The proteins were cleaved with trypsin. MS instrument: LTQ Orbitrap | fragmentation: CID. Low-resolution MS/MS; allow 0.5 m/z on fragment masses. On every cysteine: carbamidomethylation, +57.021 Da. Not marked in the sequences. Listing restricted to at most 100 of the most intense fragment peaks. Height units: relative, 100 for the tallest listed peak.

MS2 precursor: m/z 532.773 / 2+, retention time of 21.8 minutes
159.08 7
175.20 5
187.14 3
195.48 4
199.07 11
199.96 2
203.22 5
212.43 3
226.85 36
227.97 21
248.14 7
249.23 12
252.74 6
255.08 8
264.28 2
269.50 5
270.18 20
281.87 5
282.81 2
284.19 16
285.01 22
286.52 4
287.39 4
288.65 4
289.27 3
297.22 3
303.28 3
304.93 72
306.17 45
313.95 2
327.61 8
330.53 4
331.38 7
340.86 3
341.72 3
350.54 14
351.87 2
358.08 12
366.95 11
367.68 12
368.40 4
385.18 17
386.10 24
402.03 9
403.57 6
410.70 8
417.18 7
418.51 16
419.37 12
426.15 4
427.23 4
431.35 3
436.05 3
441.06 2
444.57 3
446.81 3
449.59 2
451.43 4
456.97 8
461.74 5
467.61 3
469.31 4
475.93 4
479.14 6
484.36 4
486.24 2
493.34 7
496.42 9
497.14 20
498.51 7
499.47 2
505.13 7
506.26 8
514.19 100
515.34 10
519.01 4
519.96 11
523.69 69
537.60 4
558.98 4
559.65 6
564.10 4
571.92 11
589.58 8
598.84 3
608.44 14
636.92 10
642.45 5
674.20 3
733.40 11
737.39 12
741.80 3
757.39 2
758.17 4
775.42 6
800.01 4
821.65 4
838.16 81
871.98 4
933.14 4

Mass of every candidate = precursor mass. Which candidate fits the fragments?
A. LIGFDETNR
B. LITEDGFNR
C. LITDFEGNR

Candidate B.

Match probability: 99%
Peak labels: 175.20 = y1, 199.07 = a2, 226.85 = b2, 304.93 = y5++, 436.05 = y3, 523.69 = precursor-H2O++, 608.44 = y5, 737.39 = y6, 838.16 = y7